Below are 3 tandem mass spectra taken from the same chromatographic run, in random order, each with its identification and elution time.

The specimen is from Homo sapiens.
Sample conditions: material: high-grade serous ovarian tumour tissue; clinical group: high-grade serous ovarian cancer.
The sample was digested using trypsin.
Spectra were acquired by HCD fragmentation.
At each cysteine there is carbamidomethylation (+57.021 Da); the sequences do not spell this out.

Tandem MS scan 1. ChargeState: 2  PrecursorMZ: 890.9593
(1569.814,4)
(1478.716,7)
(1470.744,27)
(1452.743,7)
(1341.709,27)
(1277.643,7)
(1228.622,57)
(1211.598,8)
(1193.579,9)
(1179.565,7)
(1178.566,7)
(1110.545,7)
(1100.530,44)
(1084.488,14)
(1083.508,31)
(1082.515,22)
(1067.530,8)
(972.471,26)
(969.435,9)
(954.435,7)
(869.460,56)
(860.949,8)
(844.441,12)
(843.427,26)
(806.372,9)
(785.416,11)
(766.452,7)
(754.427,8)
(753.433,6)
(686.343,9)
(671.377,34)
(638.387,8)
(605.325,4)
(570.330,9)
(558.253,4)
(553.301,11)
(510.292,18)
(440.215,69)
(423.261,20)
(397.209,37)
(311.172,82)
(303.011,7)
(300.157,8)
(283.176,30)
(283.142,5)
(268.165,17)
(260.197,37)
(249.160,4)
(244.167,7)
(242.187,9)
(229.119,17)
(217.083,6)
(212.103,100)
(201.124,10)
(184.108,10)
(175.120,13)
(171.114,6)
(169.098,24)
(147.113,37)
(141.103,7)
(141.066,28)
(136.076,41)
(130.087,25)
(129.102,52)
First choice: (carb)-PAVEIKQEGDTFYIK, probability 0.99
Annotated peaks: {"y1 +K": 147.113, "y2 +I": 260.197, "y3 +Y": 423.261, "y4 +F": 570.330, "y5 +T": 671.377, "y7 +GD": 843.427, "y8 +E": 972.471, "y9 +Q": 1100.530, "y10 +K": 1228.622, "y11 +I": 1341.709, "y12 +E": 1470.744, "y13 +V": 1569.814, "y13²⁺": 785.416, "b1 +(carb)-P": 141.066, "b2 +A": 212.103, "b3 +V": 311.172, "b4 +E": 440.215, "b5 +I": 553.301, "b10": 1110.545, "b11 +T": 1211.598, "y1-H2O": 129.102, "y1-NH3": 130.087, "y2-H2O": 242.187, "y9-H2O": 1082.515, "y9-NH3": 1083.508, "y12-H2O": 1452.743, "b11-H2O": 1193.579, "a2": 184.108, "a3": 283.176, "internal AV": 171.114, "internal VE-CO": 201.124, "internal DT": 217.083, "internal VE": 229.119, "internal AVE": 300.157, "immonium Y": 136.076}
RT (min): 180.0

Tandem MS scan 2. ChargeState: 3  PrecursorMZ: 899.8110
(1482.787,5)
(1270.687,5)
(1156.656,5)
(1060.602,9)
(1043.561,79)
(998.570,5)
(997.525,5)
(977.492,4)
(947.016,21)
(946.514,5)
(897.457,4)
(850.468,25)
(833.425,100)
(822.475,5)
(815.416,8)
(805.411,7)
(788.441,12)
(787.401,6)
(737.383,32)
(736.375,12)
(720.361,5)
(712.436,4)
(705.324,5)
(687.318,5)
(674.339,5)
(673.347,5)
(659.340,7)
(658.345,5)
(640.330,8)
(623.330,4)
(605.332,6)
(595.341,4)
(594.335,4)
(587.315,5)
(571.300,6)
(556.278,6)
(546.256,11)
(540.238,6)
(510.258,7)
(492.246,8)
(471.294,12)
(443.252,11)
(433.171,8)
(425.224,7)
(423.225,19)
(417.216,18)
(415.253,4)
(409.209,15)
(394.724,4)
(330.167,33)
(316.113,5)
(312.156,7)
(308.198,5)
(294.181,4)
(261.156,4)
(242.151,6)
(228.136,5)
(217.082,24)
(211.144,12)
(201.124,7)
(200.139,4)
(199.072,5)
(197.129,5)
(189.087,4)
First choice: SEIIQSFPPLDSLNLPLPPVDFMK, probability 0.99
Annotated peaks: {"y3 +FMK": 425.224, "y6 +PVD": 736.375, "y7 +P": 833.425, "y7²⁺": 417.216, "y8 +L": 946.514, "y9 +P": 1043.561, "y10 +L": 1156.656, "y11 +N": 1270.687, "y17²⁺": 947.016, "b2 +SE": 217.082, "b3 +I": 330.167, "b4 +I": 443.252, "b6 +QS": 658.345, "b7 +F": 805.411, "y7-H2O": 815.416, "b2-H2O": 199.072, "b3-H2O": 312.156, "b6-H2O": 640.330, "b7-H2O": 787.401, "a2": 189.087, "a4": 415.253, "internal PV": 197.129, "internal LN-CO": 200.139, "internal SL": 201.124, "internal PL": 211.144, "internal LN": 228.136, "internal IQ": 242.151, "internal PPV": 294.181, "internal PPL": 308.198, "internal PPVD": 409.209, "internal PPLD": 423.225, "internal PPLDS": 510.258, "internal PPVDF": 556.278, "internal PPVDFM": 687.318}
RT (min): 247.0

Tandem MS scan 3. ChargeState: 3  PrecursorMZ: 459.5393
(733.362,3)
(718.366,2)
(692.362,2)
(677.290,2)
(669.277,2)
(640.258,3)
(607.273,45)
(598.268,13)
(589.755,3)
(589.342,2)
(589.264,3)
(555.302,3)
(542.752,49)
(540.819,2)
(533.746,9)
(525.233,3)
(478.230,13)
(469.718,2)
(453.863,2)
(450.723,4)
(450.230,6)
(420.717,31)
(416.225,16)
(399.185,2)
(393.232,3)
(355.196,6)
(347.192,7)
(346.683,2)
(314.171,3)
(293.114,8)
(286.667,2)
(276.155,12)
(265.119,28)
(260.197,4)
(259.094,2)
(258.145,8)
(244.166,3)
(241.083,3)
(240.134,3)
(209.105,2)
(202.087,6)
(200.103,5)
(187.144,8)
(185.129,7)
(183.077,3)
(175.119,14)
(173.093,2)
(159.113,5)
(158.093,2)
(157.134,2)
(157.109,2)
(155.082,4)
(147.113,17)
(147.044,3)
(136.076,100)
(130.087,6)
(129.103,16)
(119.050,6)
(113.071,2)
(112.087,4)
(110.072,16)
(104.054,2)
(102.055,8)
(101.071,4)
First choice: YEEDMHRPGSR, probability 0.99
Annotated peaks: {"y1 +R": 175.119, "y4 +PGS": 416.225, "y5²⁺ +R": 286.667, "y6²⁺ +H": 355.196, "y7²⁺ +M": 420.717, "y8²⁺ +D": 478.230, "y9²⁺ +E": 542.752, "y10²⁺ +E": 607.273, "b2 +YE": 293.114, "y1-H2O": 157.109, "y1-NH3": 158.093, "y4-NH3²⁺": 200.103, "y5-NH3": 555.302, "y6-NH3": 692.362, "y6-NH3²⁺": 346.683, "y8-NH3²⁺": 469.718, "y9-H2O²⁺": 533.746, "y10-H2O²⁺": 598.268, "a2": 265.119, "prec-NH3³⁺": 453.863, "internal PG": 155.082, "internal EE-H2O": 241.083, "internal EE": 259.094, "immonium E": 102.055, "immonium M": 104.054, "immonium H": 110.072, "immonium R-NH3": 112.087, "immonium Y": 136.076}
RT (min): 29.3